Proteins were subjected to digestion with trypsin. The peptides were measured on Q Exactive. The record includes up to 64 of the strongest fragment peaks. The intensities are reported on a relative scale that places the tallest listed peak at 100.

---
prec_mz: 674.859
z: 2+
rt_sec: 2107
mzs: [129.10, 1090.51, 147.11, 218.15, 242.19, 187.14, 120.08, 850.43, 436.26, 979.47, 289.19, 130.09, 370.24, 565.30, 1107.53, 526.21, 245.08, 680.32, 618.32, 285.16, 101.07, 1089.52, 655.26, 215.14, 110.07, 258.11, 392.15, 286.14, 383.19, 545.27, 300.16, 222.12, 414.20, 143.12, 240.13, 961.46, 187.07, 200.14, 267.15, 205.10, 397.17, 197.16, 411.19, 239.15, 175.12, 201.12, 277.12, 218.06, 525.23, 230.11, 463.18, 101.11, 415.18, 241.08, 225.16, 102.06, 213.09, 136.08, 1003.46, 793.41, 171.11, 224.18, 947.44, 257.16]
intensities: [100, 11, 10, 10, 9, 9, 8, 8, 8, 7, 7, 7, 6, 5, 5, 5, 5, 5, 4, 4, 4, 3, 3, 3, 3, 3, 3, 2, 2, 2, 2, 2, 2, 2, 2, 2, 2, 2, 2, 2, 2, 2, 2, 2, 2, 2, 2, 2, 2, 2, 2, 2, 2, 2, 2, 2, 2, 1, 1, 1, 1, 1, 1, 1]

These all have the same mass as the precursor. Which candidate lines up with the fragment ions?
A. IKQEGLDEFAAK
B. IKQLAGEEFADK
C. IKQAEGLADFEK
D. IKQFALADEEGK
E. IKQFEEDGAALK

It is A, IKQEGLDEFAAK. Counting the matched b and y ions gives 13 for A, 6 for B, 6 for C, 6 for D and 9 for E.

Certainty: secure, 99%
Fragment annotation: 101.07 [imm. Q], 101.11 [imm. K], 102.06 [imm. E], 120.08 [imm. F], 129.10 [y1-H2O], 130.09 [y1-NH3], 147.11 [y1], 200.14 [y2-H2O], 201.12 [y2-NH3], 218.15 [y2], 224.18 [b2-H2O], 225.16 [b2-NH3], 242.19 [b2], 286.14 [internal GLD], 289.19 [y3], 300.16 [internal EGL], 370.24 [b3], 392.15 [internal DEF], 415.18 [internal EGLD], 436.26 [y4], 463.18 [internal DEFA], 545.27 [y10-H2O 2+], 565.30 [y5], 618.32 [y11 2+], 680.32 [y6], 793.41 [y7], 850.43 [y8], 961.46 [y9-H2O], 979.47 [y9], 1089.52 [y10-H2O], 1090.51 [y10-NH3], 1107.53 [y10]